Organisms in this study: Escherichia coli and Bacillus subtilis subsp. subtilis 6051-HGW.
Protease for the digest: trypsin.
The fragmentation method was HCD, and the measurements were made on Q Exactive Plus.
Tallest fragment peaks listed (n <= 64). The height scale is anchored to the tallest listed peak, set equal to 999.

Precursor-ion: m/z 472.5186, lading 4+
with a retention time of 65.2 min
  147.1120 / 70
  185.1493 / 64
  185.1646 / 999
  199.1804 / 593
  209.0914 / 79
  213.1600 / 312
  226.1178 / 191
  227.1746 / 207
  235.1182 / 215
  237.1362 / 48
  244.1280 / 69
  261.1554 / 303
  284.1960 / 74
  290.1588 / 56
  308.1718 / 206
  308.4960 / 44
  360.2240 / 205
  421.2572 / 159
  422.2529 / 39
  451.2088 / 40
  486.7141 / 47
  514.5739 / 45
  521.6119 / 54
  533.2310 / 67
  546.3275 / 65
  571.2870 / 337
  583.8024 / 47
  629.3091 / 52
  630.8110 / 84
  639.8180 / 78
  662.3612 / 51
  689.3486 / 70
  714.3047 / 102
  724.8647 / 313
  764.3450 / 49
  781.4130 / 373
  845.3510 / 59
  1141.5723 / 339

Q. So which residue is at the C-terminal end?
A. Lysine (K)

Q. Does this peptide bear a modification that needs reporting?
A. None.

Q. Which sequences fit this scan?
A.
* ILVLAVHPHMETSVVNK, probability 99%

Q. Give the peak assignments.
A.
147.11 → y1
261.16 → y2
360.22 → y3
546.33 → y5
1141.57 → y10
571.29 → y10(2+)
639.82 → y11(2+)
689.35 → y12(2+)
724.86 → y13(2+)
781.41 → y14(2+)
227.17 → b2
244.13 → y2-NH3
630.81 → y11-H2O(2+)
662.36 → b12-H2O(2+)
199.18 → a2
185.16 → internal-LV-CO
213.16 → internal-LV
235.12 → internal-HP
237.14 → internal-VH
284.20 → internal-VLA
308.17 → internal-AVH
421.26 → internal-LAVH